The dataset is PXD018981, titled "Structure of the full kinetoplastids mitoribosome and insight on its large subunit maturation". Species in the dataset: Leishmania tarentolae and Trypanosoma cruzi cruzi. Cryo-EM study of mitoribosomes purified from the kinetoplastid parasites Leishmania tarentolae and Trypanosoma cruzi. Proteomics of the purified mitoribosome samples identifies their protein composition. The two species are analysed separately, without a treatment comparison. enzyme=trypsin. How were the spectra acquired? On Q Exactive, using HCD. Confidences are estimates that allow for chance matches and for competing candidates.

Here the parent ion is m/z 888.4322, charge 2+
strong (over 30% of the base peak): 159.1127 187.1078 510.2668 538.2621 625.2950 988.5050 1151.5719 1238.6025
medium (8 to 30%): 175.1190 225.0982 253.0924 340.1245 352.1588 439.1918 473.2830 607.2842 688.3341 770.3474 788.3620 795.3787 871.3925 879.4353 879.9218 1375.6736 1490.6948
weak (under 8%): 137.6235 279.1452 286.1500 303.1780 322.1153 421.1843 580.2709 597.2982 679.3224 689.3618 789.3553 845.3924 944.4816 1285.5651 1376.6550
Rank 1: SVVDHSYTPTSEGLQR
Certainty: almost certain
Mods: none
Molecular formula: C75H118N22O28
Precursor error: +0.7 ppm
Bonds covered: 10 of 15
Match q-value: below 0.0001
Source protein: Pentacotripeptide-repeat region of PRORP domain-containing protein (LtaPh_2904451, A0A640KL19)
Location: 312-327
Taxon: Leishmania tarentolae
Order not shown by the fragments: S1-V2, T8-T10, S11-E12, G13-L14
Identified fragments: {"175.12": "y1", "303.18": "y2", "473.28": "y4", "689.36": "y6", "988.51": "y9", "1151.57": "y10", "1238.60": "y11", "1375.67": "y12", "688.33": "y12^2", "1490.69": "y13", "795.38": "y14^2", "187.11": "b2", "538.26": "b5", "625.30": "b6", "788.36": "b7", "286.15": "y2-17", "679.32": "y12-18^2", "607.28": "b6-18", "770.35": "b7-18", "871.39": "b8-18", "1285.57": "b12-18", "159.11": "a2", "510.27": "a5", "597.30": "a6", "879.44": "prec-18^2", "879.92": "prec-17^2", "225.10": "int HS", "253.09": "int DH", "322.12": "int DHS-18", "340.12": "int DHS", "352.16": "int VDH", "439.19": "int VDHS"}